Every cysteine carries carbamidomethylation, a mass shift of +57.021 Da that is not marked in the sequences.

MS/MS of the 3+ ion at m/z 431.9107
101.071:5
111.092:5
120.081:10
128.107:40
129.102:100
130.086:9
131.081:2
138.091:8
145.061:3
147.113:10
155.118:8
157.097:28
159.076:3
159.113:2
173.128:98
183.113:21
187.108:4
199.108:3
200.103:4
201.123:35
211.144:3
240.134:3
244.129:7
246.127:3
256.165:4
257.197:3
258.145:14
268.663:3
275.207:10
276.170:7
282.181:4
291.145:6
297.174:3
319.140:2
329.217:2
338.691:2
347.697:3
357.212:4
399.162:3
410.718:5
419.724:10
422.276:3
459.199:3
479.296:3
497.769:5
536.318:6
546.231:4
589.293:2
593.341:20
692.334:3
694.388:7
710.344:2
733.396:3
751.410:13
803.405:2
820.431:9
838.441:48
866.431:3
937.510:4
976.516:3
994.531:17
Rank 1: VTVGVSGTGGGFKK
Posterior probability: 99%
Modified residues: none
Precursor error: +1.1 ppm
Cleavages seen: 12 of 13
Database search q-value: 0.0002
Observed mass: 1292.710 Da
What each peak is: immonium F = 120.081; y1-H2O = 129.102; y1-NH3 = 130.086; int. GT-CO = 131.081; int. SG = 145.061; y1 = 147.113; int. VG = 157.097; int. GT = 159.076; int. VS-CO = 159.113; a2 = 173.128; b2-H2O = 183.113; int. VS = 187.108; b2 = 201.123; int. TVG-H2O = 240.134; int. GVS = 244.129; int. VGV = 256.165; y2-H2O = 257.197; int. TVG = 258.145; y5(2+) = 268.663; y2 = 275.207; int. FK = 276.170; b3-H2O = 282.181; y6(2+) = 297.174; int. GGGF = 319.140; a4 = 329.217; y7-H2O(2+) = 338.691; y7(2+) = 347.697; b4 = 357.212; y9-H2O(2+) = 410.718; y9(2+) = 419.724; y3 = 422.276; y4 = 479.296; y11(2+) = 497.769; y5 = 536.318; y6 = 593.341; y7 = 694.388; y8-H2O = 733.396; y8 = 751.410; y9-H2O = 820.431; y9 = 838.441; y10 = 937.510; y11-H2O = 976.516; y11 = 994.531

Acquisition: Biological source: Synechococcus elongatus PCC 7942 = FACHB-805. The study examines how thylakoid membranes and photosynthetic complexes are formed in the cyanobacterium Synechococcus elongatus PCC 7942. Thylakoid biogenesis was modulated by light: cultures were grown 14 days under growth light or high light, then the high-light culture was moved to low light for 5 days. Thylakoid membrane proteomes were compared across these stages by label-free quantification. Experimental condition: strain: PCC 7942; material: isolated thylakoid membranes; genotype: wild type; medium: BG11; treatment: growth light (40 µmol photons m-2 s-1); time: 14 days. Peptides were generated by digestion with trypsin. Measured on Q Exactive.